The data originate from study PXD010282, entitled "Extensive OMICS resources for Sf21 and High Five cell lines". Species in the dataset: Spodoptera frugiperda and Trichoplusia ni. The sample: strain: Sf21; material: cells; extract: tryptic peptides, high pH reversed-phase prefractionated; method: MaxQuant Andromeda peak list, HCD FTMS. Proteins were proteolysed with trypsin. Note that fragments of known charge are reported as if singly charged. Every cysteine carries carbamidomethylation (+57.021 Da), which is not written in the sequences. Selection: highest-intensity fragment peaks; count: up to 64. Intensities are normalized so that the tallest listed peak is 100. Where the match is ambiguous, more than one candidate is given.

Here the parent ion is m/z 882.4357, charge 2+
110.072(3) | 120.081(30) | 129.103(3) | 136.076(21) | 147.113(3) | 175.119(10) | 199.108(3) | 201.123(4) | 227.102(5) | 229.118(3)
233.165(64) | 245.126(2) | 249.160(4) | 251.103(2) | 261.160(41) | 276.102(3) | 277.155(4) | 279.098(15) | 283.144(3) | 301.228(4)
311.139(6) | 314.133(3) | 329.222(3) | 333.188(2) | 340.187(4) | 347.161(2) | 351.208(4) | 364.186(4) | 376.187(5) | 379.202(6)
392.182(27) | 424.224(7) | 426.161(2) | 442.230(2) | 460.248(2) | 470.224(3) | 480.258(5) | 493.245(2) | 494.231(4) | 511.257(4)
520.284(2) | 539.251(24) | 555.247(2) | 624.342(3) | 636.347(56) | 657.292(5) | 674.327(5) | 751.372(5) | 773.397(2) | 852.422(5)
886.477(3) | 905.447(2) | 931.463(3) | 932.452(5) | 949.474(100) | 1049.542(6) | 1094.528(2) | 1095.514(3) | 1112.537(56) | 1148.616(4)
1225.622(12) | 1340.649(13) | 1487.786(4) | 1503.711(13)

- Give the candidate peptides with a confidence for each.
  FIYDIYPTDGVFASR (99%)

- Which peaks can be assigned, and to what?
  immonium F 120.08, immonium Y 136.08, y1+ 175.12, internal PT 199.11, internal DI-CO 201.12, internal DI 229.12, a2+ 233.17, y2-NH3+ 245.13, internal IY-CO 249.16, internal YD-CO 251.10, b2+ 261.16, internal IY 277.16, internal YD 279.10, internal PTD 314.13, y3+ 333.19, y7++ 376.19, internal IYD 392.18, b3+ 424.22, internal PTDGV 470.22, y4+ 480.26, a4+ 511.26, b4+ 539.25, internal YDIY 555.25, y6+ 636.35, y7+ 751.37, y8+ 852.42, y9-H2O+ 931.46, y9-NH3+ 932.45, y9+ 949.47, y10-H2O+ 1094.53, y10-NH3+ 1095.51, y10+ 1112.54, y11+ 1225.62, y12+ 1340.65, y13+ 1503.71

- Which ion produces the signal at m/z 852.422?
  m/z 852.422 is labelled y8+, which refers to the last 8 residues (TDGVFASR), charge 1+.

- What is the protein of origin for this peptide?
  Autophagy-related protein 2 (SFRICE_002987, A0A2H1W423, Spodoptera frugiperda), residues 1757 to 1771.

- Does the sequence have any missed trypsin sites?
  None were missed.

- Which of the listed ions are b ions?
  b2, b3 and b4.